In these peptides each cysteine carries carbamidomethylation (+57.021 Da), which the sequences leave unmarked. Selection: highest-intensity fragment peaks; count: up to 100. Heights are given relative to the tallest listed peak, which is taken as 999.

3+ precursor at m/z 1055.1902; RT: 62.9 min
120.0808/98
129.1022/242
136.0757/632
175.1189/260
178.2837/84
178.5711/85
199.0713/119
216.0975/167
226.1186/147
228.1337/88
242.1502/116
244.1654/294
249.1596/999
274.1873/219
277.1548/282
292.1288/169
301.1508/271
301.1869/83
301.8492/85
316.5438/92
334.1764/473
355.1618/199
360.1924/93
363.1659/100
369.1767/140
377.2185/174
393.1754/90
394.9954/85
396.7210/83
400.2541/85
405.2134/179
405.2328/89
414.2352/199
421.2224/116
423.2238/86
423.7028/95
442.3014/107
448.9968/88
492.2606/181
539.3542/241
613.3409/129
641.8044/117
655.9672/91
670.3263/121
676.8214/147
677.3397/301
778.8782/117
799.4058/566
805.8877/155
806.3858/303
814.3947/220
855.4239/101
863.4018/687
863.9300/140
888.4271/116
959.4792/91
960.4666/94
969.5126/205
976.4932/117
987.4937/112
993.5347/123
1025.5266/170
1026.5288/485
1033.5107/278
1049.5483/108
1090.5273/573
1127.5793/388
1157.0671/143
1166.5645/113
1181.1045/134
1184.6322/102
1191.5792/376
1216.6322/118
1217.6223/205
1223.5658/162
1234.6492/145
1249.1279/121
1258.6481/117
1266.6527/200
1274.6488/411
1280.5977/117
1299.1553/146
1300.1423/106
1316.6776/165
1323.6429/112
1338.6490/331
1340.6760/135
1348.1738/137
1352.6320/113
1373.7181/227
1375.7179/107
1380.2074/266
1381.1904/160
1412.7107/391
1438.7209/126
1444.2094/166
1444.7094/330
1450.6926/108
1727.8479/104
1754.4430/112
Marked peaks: y1 = 175.1189 | y2 = 274.1873 | y3 = 421.2224 | y4 = 492.2606 | y6 = 677.3397 | y7 = 806.3858 | y8 = 863.4018 | y9 = 976.4932 | y10 = 1033.5107 | y11 = 1090.5273 | y12 = 1191.5792 | y13 = 1338.6490 | y28^2 = 1444.2094 | b2 = 277.1548 | b3 = 334.1764 | b4 = 405.2134 | b14^2 = 778.8782 | b15^2 = 814.3947 | b16^2 = 863.9300 | y6-CH4SO = 613.3409 | y8-CH4SO = 799.4058 | y10-CH4SO = 969.5126 | y11-CH4SO = 1026.5288 | y12-CH4SO = 1127.5793 | y13-CH4SO = 1274.6488 | y14-CH4SO = 1373.7181 | b15-NH3^2 = 805.8877 | a2 = 249.1596 | a4 = 377.2185 | int TGG = 216.0975 | int GGI = 228.1337 | int IGA = 242.1502 | int GAY = 292.1288 | int FTGG = 363.1659 | int GAYT = 393.1754 | immonium F = 120.0808 | immonium Y = 136.0757 | y28^2 13C = 1444.7094
Top candidate: YIGAYTALM[+15.9949]DGRLDAVVFTGGIGENAAM[+15.9949]VR
Chance of being right: 99%
Other possibilities: nothing close
PTMs: oxidation on M9 and oxidation on M28
Elemental formula: C138H219N37O44S2
Protein: Acetate kinase (ackA, P0A6A5)
Measured neutral mass: 3162.549 Da
Stretches of unproven order: Y1-I2, Y5-D14, N25-A26

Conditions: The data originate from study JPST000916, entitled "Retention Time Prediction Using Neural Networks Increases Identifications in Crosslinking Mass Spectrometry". Taxon: Escherichia coli. Experimental condition: material: Fanconi anaemia monoubiquitin ligase complex; extract: SCX fractionation; fraction: SCX 25 to 28. Peptides were generated by digestion with trypsin. Instrument used: Q Exactive.